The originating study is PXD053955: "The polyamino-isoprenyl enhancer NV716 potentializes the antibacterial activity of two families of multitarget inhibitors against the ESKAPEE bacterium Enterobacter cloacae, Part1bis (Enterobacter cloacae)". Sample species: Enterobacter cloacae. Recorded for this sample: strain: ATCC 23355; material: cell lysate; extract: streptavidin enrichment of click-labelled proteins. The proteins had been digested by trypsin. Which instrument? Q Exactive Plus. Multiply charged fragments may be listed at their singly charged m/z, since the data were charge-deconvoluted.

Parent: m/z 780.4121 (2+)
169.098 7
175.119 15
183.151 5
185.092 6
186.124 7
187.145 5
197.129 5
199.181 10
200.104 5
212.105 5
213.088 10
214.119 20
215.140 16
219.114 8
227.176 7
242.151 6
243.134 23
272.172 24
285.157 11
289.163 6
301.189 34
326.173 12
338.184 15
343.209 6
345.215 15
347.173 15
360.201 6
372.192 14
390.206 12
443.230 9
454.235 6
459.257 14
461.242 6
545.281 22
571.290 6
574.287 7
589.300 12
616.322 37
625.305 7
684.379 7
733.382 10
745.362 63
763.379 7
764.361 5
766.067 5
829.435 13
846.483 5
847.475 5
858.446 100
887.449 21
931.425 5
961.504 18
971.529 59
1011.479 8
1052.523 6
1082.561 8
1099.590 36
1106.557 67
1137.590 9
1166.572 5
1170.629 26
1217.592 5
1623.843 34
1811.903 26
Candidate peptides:
1. ELFAQIIEAGQAGGR (prob. 99%)
Mods: none; Calculated mass: 1558.8104 Da; Intensity explained: 53%; Bonds covered: 11 of 14; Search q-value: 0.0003; Precursor neutral mass: 1558.810 Da
Interpreted peaks: 175.119 [y1], 199.181 [internal-II-CO], 200.104 [internal-AQ], 215.140 [a2], 219.114 [internal-FA], 227.176 [internal-II], 242.151 [internal-QI], 243.134 [b2], 289.163 [y3], 347.173 [internal-FAQ], 360.201 [y4], 372.192 [b3-H2O], 390.206 [b3], 443.230 [b4-H2O], 461.242 [b4], 545.281 [y6], 571.290 [b5-H2O], 589.300 [b5], 616.322 [y7], 684.379 [b6-H2O], 745.362 [y8], 858.446 [y9], 971.529 [y10], 1082.561 [y11-NH3], 1099.590 [y11], 1170.629 [y12]